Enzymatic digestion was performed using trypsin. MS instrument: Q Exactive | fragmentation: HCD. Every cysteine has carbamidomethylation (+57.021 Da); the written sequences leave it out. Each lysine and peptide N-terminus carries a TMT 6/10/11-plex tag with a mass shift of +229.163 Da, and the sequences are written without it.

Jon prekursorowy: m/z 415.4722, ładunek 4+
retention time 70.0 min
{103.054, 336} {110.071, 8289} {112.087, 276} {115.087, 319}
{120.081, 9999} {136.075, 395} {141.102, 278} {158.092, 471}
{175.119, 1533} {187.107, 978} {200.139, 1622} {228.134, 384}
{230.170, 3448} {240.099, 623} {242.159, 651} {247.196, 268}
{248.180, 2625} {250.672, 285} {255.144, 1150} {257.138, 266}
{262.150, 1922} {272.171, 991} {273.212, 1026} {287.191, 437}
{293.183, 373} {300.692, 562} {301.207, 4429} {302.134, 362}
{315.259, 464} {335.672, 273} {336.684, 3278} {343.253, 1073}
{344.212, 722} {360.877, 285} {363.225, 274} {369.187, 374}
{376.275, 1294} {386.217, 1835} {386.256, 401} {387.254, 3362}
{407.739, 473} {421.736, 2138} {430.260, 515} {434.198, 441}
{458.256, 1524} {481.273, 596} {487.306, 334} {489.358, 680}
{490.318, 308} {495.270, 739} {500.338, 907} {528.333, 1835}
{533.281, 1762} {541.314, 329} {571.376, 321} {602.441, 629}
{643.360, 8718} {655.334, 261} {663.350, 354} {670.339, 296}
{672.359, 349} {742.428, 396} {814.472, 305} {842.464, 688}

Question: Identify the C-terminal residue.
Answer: Arginine [R].

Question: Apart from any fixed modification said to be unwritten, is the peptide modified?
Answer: The answer is no.

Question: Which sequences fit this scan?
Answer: RGNDVAFHFNPR (confident, 98%)

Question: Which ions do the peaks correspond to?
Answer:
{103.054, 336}[unassigned] {110.071, 8289}[imm. H] {112.087, 276}[imm. R-NH3] {115.087, 319}[unassigned]
{120.081, 9999}[imm. F] {136.075, 395}[unassigned] {141.102, 278}[unassigned] {158.092, 471}[y1-NH3]
{175.119, 1533}[y1] {187.107, 978}[unassigned] {200.139, 1622}[unassigned] {228.134, 384}[unassigned]
{230.170, 3448}[intact tag] {240.099, 623}[unassigned] {242.159, 651}[unassigned] {247.196, 268}[unassigned]
{248.180, 2625}[unassigned] {250.672, 285}[unassigned] {255.144, 1150}[y2-NH3] {257.138, 266}[unassigned]
{262.150, 1922}[unassigned] {272.171, 991}[y2] {273.212, 1026}[unassigned] {287.191, 437}[unassigned]
{293.183, 373}[unassigned] {300.692, 562}[unassigned] {301.207, 4429}[unassigned] {302.134, 362}[unassigned]
{315.259, 464}[unassigned] {335.672, 273}[y5(2+)] {336.684, 3278}[b4(2+)] {343.253, 1073}[unassigned]
{344.212, 722}[unassigned] {360.877, 285}[unassigned] {363.225, 274}[unassigned] {369.187, 374}[y3-NH3]
{376.275, 1294}[unassigned] {386.217, 1835}[y3] {386.256, 401}[unassigned] {387.254, 3362}[unassigned]
{407.739, 473}[unassigned] {421.736, 2138}[b6(2+)] {430.260, 515}[unassigned] {434.198, 441}[unassigned]
{458.256, 1524}[unassigned] {481.273, 596}[unassigned] {487.306, 334}[unassigned] {489.358, 680}[unassigned]
{490.318, 308}[unassigned] {495.270, 739}[b7(2+)] {500.338, 907}[unassigned] {528.333, 1835}[unassigned]
{533.281, 1762}[y4] {541.314, 329}[unassigned] {571.376, 321}[unassigned] {602.441, 629}[unassigned]
{643.360, 8718}[unassigned] {655.334, 261}[b4-NH3] {663.350, 354}[unassigned] {670.339, 296}[y5]
{672.359, 349}[b4] {742.428, 396}[unassigned] {814.472, 305}[a6] {842.464, 688}[b6]

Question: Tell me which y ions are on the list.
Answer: y1, y2, y3, y4 and y5.

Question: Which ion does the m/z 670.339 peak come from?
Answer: Peak m/z 670.339 -> y5: the last 5 residues (HFNPR), charge 1+.

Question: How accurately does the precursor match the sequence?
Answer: Expected m/z 415.4733; deviation -2.6 ppm.

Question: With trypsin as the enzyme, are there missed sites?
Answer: Yes: after R1 (1 in all).